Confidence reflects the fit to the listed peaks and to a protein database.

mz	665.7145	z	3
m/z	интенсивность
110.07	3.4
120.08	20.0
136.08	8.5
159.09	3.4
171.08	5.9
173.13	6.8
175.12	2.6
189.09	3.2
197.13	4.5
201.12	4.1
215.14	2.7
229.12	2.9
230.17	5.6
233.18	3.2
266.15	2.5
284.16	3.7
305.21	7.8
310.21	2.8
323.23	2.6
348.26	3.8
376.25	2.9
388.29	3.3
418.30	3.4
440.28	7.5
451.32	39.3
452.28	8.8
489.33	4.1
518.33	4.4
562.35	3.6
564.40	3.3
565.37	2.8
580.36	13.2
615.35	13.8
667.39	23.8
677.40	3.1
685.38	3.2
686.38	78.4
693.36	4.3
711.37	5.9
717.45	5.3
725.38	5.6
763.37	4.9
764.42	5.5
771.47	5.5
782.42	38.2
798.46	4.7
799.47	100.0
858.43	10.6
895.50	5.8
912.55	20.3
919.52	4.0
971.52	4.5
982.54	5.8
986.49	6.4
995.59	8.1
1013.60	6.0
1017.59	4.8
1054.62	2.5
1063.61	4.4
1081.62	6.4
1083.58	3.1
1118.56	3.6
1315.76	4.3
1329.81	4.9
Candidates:
* (tmtpro)-FYALLTSIDSEK(tmtpro) 99%
Mods: a TMTpro tag on the N-terminus and a TMTpro tag on K12 | Molecular formula: C80[13C]14H149N15[15N]4O27 | Calculated monoisotopic mass: 1994.1221 Da | Precursor mass error: -0.2 ppm | Matched intensity: 74% | Backbone bonds with an ion: 11 of 11 | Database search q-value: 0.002 | Neutral mass: 1994.122 Da | Cleavage: one end was not made by the enzyme
Annotation:
120.08: immonium F
136.08: immonium Y
171.08: int(TS-H2O)
173.13: int(SI-CO)
189.09: int(TS)
197.13: int(LT-H2O)
201.12: int(SI)
215.14: int(LT)
229.12: int(ID)
305.21: cleaved tag
451.32: y1
452.28: b1
562.35: y2-H2O
580.36: y2
615.35: b2
667.39: y3
686.38: b3
764.42: y4-H2O
771.47: a4
782.42: y4
799.47: b4
895.50: y5
912.55: b5
982.54: y6
995.59: b6-H2O
1013.60: b6
1083.58: y7

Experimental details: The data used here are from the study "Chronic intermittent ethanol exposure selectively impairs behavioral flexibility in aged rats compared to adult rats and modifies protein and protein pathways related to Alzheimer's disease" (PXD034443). Origin (species): Rattus norvegicus. The sample: material: hippocampus; time: young adult (8 weeks old at start); tmt mix: ethanol gavage and water gavage rats; fraction: 17. The protease used was trypsin. The experiment used Q Exactive HF as its mass spectrometer.